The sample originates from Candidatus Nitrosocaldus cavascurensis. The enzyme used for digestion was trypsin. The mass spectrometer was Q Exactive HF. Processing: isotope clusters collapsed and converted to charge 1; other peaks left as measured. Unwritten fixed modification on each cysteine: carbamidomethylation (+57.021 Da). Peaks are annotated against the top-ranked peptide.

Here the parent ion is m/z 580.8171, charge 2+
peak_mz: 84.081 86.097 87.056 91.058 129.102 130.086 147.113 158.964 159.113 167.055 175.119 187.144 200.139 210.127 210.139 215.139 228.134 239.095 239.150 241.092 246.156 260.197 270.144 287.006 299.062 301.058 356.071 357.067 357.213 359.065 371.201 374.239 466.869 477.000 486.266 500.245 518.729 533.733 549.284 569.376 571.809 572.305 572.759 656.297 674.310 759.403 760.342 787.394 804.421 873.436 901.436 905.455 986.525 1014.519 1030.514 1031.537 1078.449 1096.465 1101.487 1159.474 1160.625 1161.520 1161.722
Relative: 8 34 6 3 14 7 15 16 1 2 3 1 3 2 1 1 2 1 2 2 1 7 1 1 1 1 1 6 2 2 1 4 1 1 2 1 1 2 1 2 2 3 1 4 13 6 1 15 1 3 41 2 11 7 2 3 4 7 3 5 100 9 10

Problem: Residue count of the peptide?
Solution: Number of residues: 10.

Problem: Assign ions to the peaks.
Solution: y1 +K at 147.11, y2 +I at 260.20, y3 +N at 374.24, y8 at 905.46, b3 +VRD at 371.20, b4 +E at 500.25, b6 +SS at 674.31, b7 +I at 787.39, b8 +N at 901.44, b9 +I at 1014.52, y1-H2O at 129.10, y1-NH3 at 130.09, y3-NH3 at 357.21, b2-NH3 at 239.15, b6-H2O at 656.30, a7 at 759.40, a8 at 873.44, a9 at 986.53, precursor-H2O²⁺ at 571.81, precursor-NH3²⁺ at 572.31, precursor at 1160.63, immonium K-NH3 at 84.08, immonium L/I at 86.10, immonium N at 87.06

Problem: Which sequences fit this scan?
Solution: VRDESSINIK
Reliability: almost certain, 99%